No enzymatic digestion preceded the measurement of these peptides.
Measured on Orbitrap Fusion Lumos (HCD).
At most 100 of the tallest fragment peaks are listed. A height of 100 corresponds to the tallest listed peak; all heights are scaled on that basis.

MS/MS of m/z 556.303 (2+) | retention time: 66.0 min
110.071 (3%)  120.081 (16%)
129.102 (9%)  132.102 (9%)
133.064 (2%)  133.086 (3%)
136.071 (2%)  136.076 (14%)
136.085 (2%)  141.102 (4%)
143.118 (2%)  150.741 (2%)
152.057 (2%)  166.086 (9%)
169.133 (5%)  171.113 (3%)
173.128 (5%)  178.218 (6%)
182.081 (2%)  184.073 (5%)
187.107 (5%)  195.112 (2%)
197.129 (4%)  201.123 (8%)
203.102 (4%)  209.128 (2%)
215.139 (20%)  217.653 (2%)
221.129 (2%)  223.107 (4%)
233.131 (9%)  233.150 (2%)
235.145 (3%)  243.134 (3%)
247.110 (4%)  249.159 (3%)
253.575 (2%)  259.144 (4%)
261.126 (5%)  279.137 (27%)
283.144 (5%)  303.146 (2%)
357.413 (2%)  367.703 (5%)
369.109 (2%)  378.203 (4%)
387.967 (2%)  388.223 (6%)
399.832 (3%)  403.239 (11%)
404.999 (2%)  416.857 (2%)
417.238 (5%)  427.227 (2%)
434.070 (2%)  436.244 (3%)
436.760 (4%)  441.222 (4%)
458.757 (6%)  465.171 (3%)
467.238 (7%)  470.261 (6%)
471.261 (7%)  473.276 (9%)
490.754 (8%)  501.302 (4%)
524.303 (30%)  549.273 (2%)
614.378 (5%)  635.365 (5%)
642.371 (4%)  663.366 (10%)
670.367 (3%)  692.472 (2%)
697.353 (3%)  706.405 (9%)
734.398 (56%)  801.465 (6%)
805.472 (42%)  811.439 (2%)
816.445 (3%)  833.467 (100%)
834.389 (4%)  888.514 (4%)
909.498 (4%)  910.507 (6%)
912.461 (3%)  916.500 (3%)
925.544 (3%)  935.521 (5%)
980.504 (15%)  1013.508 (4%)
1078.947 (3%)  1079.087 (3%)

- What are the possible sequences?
  FYRPVAVM(ox)L
Estimated confidence: confident

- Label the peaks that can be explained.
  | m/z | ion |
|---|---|
| 120.081 | imm F |
| 132.102 | y1 |
| 136.076 | imm Y |
| 143.118 | int(VA-CO) |
| 169.133 | int(PV-CO) |
| 171.113 | int(VA) |
| 197.129 | int(PV) |
| 215.139 | y2-CH4SO |
| 247.110 | int(VM(ox)) |
| 261.126 | y2-H2O |
| 279.137 | y2 |
| 283.144 | a2 |
| 367.703 | b6++ |
| 378.203 | y3 |
| 417.238 | b7++ |
| 467.238 | b3 |
| 490.754 | b8++ |
| 524.303 | precursor-CH4SO++ |
| 635.365 | a5 |
| 663.366 | b5 |
| 706.405 | a6 |
| 734.398 | b6 |
| 801.465 | y7 |
| 805.472 | a7 |
| 816.445 | b7-NH3 |
| 833.467 | b7 |
| 916.500 | b8-CH4SO |
| 980.504 | b8 |

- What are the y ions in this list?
  y1, y2, y3 and y7.